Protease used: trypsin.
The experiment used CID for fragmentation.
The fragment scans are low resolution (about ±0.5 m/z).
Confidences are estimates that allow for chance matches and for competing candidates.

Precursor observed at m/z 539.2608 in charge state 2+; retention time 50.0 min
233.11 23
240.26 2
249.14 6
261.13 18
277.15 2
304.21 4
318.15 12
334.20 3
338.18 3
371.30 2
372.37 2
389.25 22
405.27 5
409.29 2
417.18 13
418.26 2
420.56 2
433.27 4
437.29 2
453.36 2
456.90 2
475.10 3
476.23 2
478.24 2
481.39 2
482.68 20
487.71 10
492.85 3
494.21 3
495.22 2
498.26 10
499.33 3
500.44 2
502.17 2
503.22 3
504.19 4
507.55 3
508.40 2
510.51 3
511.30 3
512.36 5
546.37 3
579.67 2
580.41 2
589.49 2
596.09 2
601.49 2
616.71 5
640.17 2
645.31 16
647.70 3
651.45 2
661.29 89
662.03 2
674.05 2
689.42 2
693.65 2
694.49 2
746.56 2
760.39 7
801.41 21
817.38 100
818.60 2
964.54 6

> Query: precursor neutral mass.
1076.507 Da. Working: subtract the proton mass 1.00728 from the m/z, then multiply by 2.

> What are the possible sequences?
#1 LFGVYC[+57.0215]YR (99%)

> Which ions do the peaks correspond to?
ion	m/z
y_6	817.38
y_4	661.29
a_2	233.11
a_4	389.25
y_7 2+	482.68
b_2	261.13
b_4	417.18
b_3	318.15
y_3	498.26
y_5	760.39
y_7	964.54
y_3 isotope	499.33
y_2	338.18
y_6 2+	409.29
b_4 isotope	418.26